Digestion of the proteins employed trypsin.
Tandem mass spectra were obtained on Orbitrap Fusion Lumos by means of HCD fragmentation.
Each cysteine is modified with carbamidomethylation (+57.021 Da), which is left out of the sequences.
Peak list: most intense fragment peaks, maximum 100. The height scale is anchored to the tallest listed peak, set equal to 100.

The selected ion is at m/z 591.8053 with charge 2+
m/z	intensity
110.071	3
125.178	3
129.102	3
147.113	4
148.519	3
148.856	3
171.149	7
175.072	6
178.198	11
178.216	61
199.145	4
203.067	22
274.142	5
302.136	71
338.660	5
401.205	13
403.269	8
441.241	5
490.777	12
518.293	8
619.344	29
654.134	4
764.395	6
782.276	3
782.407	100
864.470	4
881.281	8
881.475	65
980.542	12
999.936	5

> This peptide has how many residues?
10 residues in total.

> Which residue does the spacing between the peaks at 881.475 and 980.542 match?
The separation is 99.067, consistent with valine (V) at residue mass 99.068.

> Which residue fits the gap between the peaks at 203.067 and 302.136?
The separation is 99.069, consistent with valine (V) at residue mass 99.068.

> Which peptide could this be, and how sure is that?
SDVVYTDQKK
Probability correct: 0.99

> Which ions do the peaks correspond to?
147.113 -> y1 | 403.269 -> y3 | 518.293 -> y4 | 619.344 -> y5 | 782.407 -> y6 | 881.475 -> y7 | 441.241 -> y7++ | 980.542 -> y8 | 490.777 -> y8++ | 203.067 -> b2 | 302.136 -> b3 | 401.205 -> b4 | 129.102 -> y1-H2O | 764.395 -> y6-H2O | 175.072 -> a2 | 274.142 -> a3 | 171.149 -> int(VV-CO) | 199.145 -> int(VV)

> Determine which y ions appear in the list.
y1, y3, y4, y5, y6, y7 and y8.

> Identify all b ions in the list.
b2, b3 and b4.

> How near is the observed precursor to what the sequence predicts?
Theoretical m/z = 591.8037, thus error = +2.7 ppm.